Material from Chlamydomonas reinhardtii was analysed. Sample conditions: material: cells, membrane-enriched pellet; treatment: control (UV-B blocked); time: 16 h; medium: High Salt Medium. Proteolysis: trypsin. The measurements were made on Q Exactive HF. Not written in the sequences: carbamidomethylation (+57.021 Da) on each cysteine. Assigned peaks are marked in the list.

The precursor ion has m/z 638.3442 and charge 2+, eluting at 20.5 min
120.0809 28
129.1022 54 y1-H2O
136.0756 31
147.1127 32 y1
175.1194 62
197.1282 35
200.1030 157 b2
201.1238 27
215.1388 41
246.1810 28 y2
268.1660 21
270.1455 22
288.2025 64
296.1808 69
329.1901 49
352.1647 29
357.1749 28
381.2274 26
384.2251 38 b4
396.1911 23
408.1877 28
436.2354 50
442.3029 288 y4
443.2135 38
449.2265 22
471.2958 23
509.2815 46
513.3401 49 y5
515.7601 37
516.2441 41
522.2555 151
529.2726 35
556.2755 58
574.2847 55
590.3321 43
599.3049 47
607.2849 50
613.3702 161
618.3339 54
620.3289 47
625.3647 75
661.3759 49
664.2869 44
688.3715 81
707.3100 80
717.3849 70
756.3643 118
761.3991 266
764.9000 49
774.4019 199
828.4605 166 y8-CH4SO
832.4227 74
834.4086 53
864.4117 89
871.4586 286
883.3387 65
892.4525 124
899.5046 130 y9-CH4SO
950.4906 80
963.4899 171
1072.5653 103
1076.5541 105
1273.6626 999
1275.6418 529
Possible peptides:
1) AQLAMM(ox)TAPVVK (confidence 55%)
2) AQLAM(ox)MTAPVVK (confidence 35%)
Same sequence; the site is what is uncertain.
Organism: Chlamydomonas reinhardtii | Observed mass: 1274.674 Da